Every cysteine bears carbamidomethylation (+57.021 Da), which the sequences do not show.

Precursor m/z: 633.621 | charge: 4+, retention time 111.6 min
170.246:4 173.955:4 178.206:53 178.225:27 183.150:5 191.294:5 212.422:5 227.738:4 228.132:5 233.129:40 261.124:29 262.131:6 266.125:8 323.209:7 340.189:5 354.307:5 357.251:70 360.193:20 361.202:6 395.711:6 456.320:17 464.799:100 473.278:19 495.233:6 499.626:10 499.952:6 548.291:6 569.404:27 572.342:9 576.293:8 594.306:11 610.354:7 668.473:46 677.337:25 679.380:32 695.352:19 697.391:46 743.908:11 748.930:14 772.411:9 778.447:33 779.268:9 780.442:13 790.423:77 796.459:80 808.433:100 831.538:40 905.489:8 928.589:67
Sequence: HQQTVTIPPKSSLSVPYVIVPLK - almost certain, 99%
PTMs: none | Formula: C118H195N29O32 | Monoisotopic mass: 2530.4523 Da | Explained intensity: 67% | Backbone bonds with an ion: 12 of 22 | Observed mass: 2530.455 Da
Labelled peaks: 233.129 = int PY-CO, 261.124 = int PY, 266.125 = b2, 323.209 = int PPK, 357.251 = y3, 360.193 = int VPY, 395.711 = b7-H2O++, 456.320 = y4, 464.799 = y8++, 473.278 = int PYVI, 495.233 = b4, 569.404 = y5, 572.342 = int PYVIV, 576.293 = b5-H2O, 594.306 = b5, 610.354 = int PPKSSL, 668.473 = y6, 677.337 = b6-H2O, 695.352 = b6, 743.908 = b14-H2O++, 780.442 = a7, 790.423 = b7-H2O, 808.433 = b7, 831.538 = y7, 905.489 = b8, 928.589 = y8

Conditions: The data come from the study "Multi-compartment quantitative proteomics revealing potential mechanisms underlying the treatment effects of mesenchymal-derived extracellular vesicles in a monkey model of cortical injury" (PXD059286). The sample was taken from Macaca mulatta. Aged female rhesus monkeys received a cortical injury to the hand area of primary motor cortex and were given intravenous vehicle (PBS) or mesenchymal stromal cell-derived extracellular vesicles; brain tissue, CSF and plasma proteomes were profiled over time. These runs are depleted plasma collected 14 days after injury, before the second infusion, from six monkeys. Sample conditions: material: depleted plasma; health: cortical injury of primary motor cortex; time: 14 days after injury (before second infusion). For digestion, trypsin was used. Recorded with HCD fragmentation (instrument: Orbitrap Fusion Lumos).